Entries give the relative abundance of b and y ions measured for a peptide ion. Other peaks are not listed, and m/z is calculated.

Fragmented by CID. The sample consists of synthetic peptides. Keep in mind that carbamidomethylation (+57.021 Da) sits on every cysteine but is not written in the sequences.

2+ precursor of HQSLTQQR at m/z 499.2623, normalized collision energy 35
(175.119,4%) y(1) | (266.125,33%) b(2)
(284.148,1%) b(5)^2 | (303.178,5%) y(2)
(323.188,1%) y(5)^2 | (353.157,5%) b(3)
(412.206,2%) b(7)^2 | (430.733,9%) y(7)^2
(431.236,11%) y(3) | (466.241,6%) b(4)
(532.284,12%) y(4) | (567.289,2%) b(5)
(645.368,12%) y(5) | (695.347,2%) b(6)
(732.400,100%) y(6) | (823.406,3%) b(7)
(860.458,34%) y(7)

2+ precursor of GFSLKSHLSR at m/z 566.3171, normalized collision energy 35
(175.119,4%) y(1) | (205.097,5%) b(2)
(262.151,7%) y(2) | (267.158,1%) b(5)^2
(292.129,19%) b(3) | (300.167,1%) y(5)^2
(364.214,10%) y(6)^2 | (375.235,10%) y(3)
(379.203,2%) b(7)^2 | (405.213,5%) b(4)
(420.756,12%) y(7)^2 | (435.745,5%) b(8)^2
(464.272,54%) y(8)^2 | (479.261,5%) b(9)^2
(512.294,31%) y(4) | (533.308,14%) b(5)
(537.806,33%) y(9)^2 | (599.326,100%) y(5)
(620.340,8%) b(6) | (727.421,50%) y(6)
(757.399,5%) b(7) | (840.505,12%) y(7)
(870.483,12%) b(8) | (927.537,11%) y(8)
(957.515,7%) b(9) | (1074.605,1%) y(9)

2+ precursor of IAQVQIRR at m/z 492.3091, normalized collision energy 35
(175.119,63%) y(1) | (185.128,20%) b(2)
(286.685,4%) y(4)^2 | (313.187,51%) b(3)
(331.220,7%) y(2) | (336.219,10%) y(5)^2
(400.248,52%) y(6)^2 | (405.253,2%) b(7)^2
(412.255,12%) b(4) | (435.767,70%) y(7)^2
(444.304,15%) y(3) | (540.314,8%) b(5)
(572.363,22%) y(4) | (653.398,9%) b(6)
(671.431,19%) y(5) | (799.490,7%) y(6)
(809.499,100%) b(7) | (870.527,3%) y(7)

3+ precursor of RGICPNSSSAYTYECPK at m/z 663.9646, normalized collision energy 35
(214.130,1%) b(2) | (244.126,5%) b(4)^2
(244.166,5%) y(2) | (267.123,1%) y(4)^2
(292.652,1%) b(5)^2 | (327.214,3%) b(3)
(349.674,2%) b(6)^2 | (393.190,16%) b(7)^2
(399.179,5%) y(6)^2 | (404.196,37%) y(3)
(436.706,6%) b(8)^2 | (480.710,31%) y(7)^2
(487.245,10%) b(4) | (515.740,34%) b(10)^2
(516.229,34%) y(8)^2 | (533.239,37%) y(4)
(559.745,6%) y(9)^2 | (584.297,3%) b(5)
(597.272,78%) b(11)^2 | (603.261,7%) y(10)^2
(647.796,99%) b(12)^2 | (696.302,63%) y(5)
(698.340,9%) b(6) | (703.798,2%) y(12)^2
(729.328,29%) b(13)^2 | (752.325,4%) y(13)^2
(785.372,13%) b(7) | (793.849,100%) b(14)^2
(797.350,61%) y(6) | (832.340,2%) y(14)^2
(872.404,12%) b(8) | (873.864,22%) b(15)^2
(917.393,2%) y(16)^2 | (922.391,5%) b(16)^2
(959.436,10%) b(9) | (960.413,53%) y(7)
(1030.474,21%) b(10) | (1031.450,15%) y(8)
(1118.482,6%) y(9) | (1193.537,2%) b(11)
(1205.514,1%) y(10) | (1292.546,1%) y(11)
(1294.584,1%) b(12) | (1406.589,1%) y(12)
(1457.648,1%) b(13) | (1586.690,1%) b(14)

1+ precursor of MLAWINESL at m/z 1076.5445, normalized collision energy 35
(316.169,3%) b(3) | (348.177,1%) y(3)
(462.219,6%) y(4) | (502.248,28%) b(4)
(575.304,27%) y(5) | (615.332,65%) b(5)
(729.375,19%) b(6) | (761.383,49%) y(6)
(832.420,38%) y(7) | (858.418,100%) b(7)
(945.450,79%) b(8) | (945.504,79%) y(8)

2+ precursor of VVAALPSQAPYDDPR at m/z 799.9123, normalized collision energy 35
(270.181,2%) b(3) | (272.172,8%) y(2)
(341.218,5%) b(4) | (387.199,1%) y(3)
(454.302,21%) b(5) | (481.222,1%) y(8)^2
(502.226,1%) y(4) | (551.355,1%) b(6)
(573.265,7%) y(10)^2 | (629.807,5%) y(11)^2
(638.387,1%) b(7) | (665.289,5%) y(5)
(665.325,5%) y(12)^2 | (700.844,7%) y(13)^2
(750.378,1%) y(14)^2 | (762.342,17%) y(6)
(766.446,8%) b(8) | (833.379,13%) y(7)
(837.483,12%) b(9) | (934.536,1%) b(10)
(961.437,2%) y(8) | (1048.469,2%) y(9)
(1097.599,1%) b(11) | (1145.522,100%) y(10)
(1212.626,2%) b(12) | (1258.606,6%) y(11)
(1327.653,9%) b(13) | (1329.643,2%) y(12)
(1400.680,1%) y(13) | (1424.706,1%) b(14)

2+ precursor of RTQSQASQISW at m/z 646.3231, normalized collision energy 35
(205.097,14%) y(1) | (258.156,1%) b(2)
(292.129,62%) y(2) | (301.156,1%) b(5)^2
(336.675,1%) b(6)^2 | (380.191,1%) b(7)^2
(386.215,3%) b(3) | (405.213,11%) y(3)
(444.220,3%) b(8)^2 | (473.247,3%) b(4)
(500.762,19%) b(9)^2 | (533.272,6%) y(4)
(544.278,68%) b(10)^2 | (601.305,18%) b(5)
(620.304,17%) y(5) | (672.342,19%) b(6)
(691.341,8%) y(6) | (759.374,10%) b(7)
(819.400,1%) y(7) | (887.433,30%) b(8)
(906.432,2%) y(8) | (1000.517,100%) b(9)
(1034.490,2%) y(9) | (1087.549,32%) b(10)

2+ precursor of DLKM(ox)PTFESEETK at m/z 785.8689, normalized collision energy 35
(229.118,1%) b(2) | (248.160,2%) y(2)
(357.213,9%) b(3) | (377.203,1%) y(3)
(425.212,1%) b(7)^2 | (435.198,1%) y(7)^2
(489.734,1%) b(8)^2 | (504.249,13%) b(4)
(506.246,1%) y(4) | (533.250,1%) b(9)^2
(534.248,1%) y(9)^2 | (593.278,7%) y(5)
(601.301,1%) b(5) | (607.766,7%) y(10)^2
(671.813,20%) y(11)^2 | (702.349,1%) b(6)
(712.816,1%) b(12)^2 | (722.320,7%) y(6)
(728.355,32%) y(12)^2 | (849.417,2%) b(7)
(869.389,5%) y(7) | (970.436,3%) y(8)
(978.460,3%) b(8) | (1065.492,1%) b(9)
(1067.489,100%) y(9) | (1194.535,1%) b(10)
(1214.525,31%) y(10) | (1323.577,5%) b(11)
(1342.620,1%) y(11) | (1424.625,2%) b(12)

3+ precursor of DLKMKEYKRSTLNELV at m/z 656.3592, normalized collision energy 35
(229.118,4%) b(2) | (231.170,6%) y(2)
(357.213,3%) b(3) | (360.213,1%) y(3)
(373.199,1%) b(6)^2 | (466.264,1%) y(8)^2
(474.256,2%) y(4) | (488.254,3%) b(4)
(518.778,2%) b(8)^2 | (530.311,2%) y(9)^2
(587.340,2%) y(5) | (596.829,6%) b(9)^2
(611.843,60%) y(10)^2 | (616.349,3%) b(5)
(640.345,6%) b(10)^2 | (688.388,1%) y(6)
(690.869,3%) b(11)^2 | (740.412,3%) y(12)^2
(745.391,4%) b(6) | (747.411,24%) b(12)^2
(775.420,1%) y(7) | (804.432,13%) b(13)^2
(805.932,14%) y(13)^2 | (868.954,100%) b(14)^2
(869.980,52%) y(14)^2 | (908.455,1%) b(7)
(925.496,73%) b(15)^2 | (926.522,29%) y(15)^2
(931.521,1%) y(8) | (1036.550,1%) b(8)
(1059.616,1%) y(9) | (1222.679,1%) y(10)
(1380.730,1%) b(11)

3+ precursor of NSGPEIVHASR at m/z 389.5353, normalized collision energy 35
(131.579,1%) y(2)^2 | (167.098,1%) y(3)^2
(175.119,1%) y(1) | (202.082,19%) b(2)
(235.627,5%) y(4)^2 | (259.104,3%) b(3)
(262.151,1%) y(2) | (285.161,5%) y(5)^2
(333.188,3%) y(3) | (341.703,8%) y(6)^2
(356.156,1%) b(4) | (406.225,2%) y(7)^2
(417.709,1%) b(8)^2 | (453.227,1%) b(9)^2
(454.751,39%) y(8)^2 | (470.247,4%) y(4)
(483.262,100%) y(9)^2 | (485.199,1%) b(5)
(496.743,1%) b(10)^2 | (526.778,28%) y(10)^2
(569.315,2%) y(5) | (598.283,1%) b(6)
(682.399,1%) y(6) | (697.352,1%) b(7)
(811.442,1%) y(7) | (908.495,1%) y(8)

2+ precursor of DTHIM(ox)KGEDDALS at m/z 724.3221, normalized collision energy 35
(217.082,1%) b(2) | (219.134,1%) y(2)
(290.171,1%) y(3) | (354.141,5%) b(3)
(400.192,1%) b(7)^2 | (405.198,1%) y(4)
(464.713,1%) b(8)^2 | (467.225,5%) b(4)
(491.213,1%) y(9)^2 | (520.225,1%) y(5)
(522.227,5%) b(9)^2 | (547.755,2%) y(10)^2
(579.740,9%) b(10)^2 | (614.260,15%) b(5)
(615.259,38%) b(11)^2 | (616.285,13%) y(11)^2
(649.268,10%) y(6) | (666.809,17%) y(12)^2
(671.801,100%) b(12)^2 | (706.289,9%) y(7)
(742.355,3%) b(6) | (799.377,1%) b(7)
(834.384,2%) y(8) | (928.419,6%) b(8)
(981.419,6%) y(9) | (1043.446,5%) b(9)
(1094.503,4%) y(10) | (1158.473,3%) b(10)
(1229.510,4%) b(11) | (1231.562,1%) y(11)
(1342.594,1%) b(12)